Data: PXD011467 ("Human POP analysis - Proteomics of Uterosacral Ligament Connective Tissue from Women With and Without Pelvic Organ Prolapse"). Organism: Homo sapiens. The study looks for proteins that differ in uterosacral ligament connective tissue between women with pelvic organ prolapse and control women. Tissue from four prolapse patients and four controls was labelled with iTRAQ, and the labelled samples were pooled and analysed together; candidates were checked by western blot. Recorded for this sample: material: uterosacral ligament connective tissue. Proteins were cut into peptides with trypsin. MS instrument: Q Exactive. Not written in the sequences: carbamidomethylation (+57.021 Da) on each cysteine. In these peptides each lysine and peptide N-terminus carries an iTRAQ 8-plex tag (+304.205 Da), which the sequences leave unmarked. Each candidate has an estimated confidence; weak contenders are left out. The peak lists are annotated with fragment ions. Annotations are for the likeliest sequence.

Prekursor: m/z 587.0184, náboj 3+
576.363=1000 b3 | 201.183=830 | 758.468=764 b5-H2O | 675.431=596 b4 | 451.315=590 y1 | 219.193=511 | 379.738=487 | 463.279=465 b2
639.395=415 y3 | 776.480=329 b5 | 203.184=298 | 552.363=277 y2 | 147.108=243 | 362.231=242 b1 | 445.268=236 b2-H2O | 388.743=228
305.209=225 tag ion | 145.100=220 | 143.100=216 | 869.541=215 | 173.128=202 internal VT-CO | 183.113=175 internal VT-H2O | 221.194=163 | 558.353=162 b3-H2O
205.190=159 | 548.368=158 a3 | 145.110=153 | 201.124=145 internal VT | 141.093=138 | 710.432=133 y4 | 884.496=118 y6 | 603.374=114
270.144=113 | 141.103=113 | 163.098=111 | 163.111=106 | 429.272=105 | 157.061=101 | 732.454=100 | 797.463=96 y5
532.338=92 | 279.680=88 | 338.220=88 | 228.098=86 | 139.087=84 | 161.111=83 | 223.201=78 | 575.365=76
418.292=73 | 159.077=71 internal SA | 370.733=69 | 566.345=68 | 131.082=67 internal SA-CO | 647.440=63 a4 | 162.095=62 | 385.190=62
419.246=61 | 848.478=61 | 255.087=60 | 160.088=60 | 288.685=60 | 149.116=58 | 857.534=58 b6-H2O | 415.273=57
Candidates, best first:
- GTLVTVSSASTK 99%
Formula: C62[13C]14H135N19[15N]2O25 | Precursor mass error: -0.8 ppm | Intensity explained: 52%